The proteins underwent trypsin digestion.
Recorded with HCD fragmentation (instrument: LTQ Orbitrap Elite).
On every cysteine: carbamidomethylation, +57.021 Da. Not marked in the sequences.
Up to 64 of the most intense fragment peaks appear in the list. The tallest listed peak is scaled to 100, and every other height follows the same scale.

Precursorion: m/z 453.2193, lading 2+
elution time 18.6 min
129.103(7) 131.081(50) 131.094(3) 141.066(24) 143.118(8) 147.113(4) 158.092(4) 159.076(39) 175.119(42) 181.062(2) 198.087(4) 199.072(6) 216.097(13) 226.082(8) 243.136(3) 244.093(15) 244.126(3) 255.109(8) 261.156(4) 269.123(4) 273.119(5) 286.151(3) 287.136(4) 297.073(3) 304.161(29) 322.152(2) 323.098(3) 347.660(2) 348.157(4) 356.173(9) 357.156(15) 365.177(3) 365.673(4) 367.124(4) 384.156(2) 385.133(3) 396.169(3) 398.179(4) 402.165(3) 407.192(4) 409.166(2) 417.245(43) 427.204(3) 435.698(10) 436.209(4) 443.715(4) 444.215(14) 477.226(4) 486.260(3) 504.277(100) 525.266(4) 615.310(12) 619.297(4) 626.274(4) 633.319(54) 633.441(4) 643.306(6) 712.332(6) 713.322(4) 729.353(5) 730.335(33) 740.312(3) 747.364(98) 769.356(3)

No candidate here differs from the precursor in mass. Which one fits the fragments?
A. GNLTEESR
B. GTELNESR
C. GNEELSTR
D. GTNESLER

D - GTNESLER. Match counts for b and y ions: 1 for A, 3 for B, 1 for C and 9 for D.

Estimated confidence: near certain
Explained peaks: y4 504.277, y6 747.364, y5 633.319, a2 131.081, y3 417.245, y1 175.119, b2 159.076, y6-NH3 730.335, y2 304.161, b2-H2O 141.066, int(NE) 244.093, precursor-H2O²⁺ 444.215, int(TN) 216.097, y5-H2O 615.310, b3-H2O 255.109, int(NE-H2O) 226.082, b3 273.119, y6-H2O 729.353, y6-NH3²⁺ 365.673, y2-NH3 287.136, y1-NH3 158.092, int(TN-H2O) 198.087, y2-H2O 286.151, y6-H2O²⁺ 365.177, int(LE) 243.136, y4-NH3²⁺ 244.126, b4 402.165, b4-NH3 385.133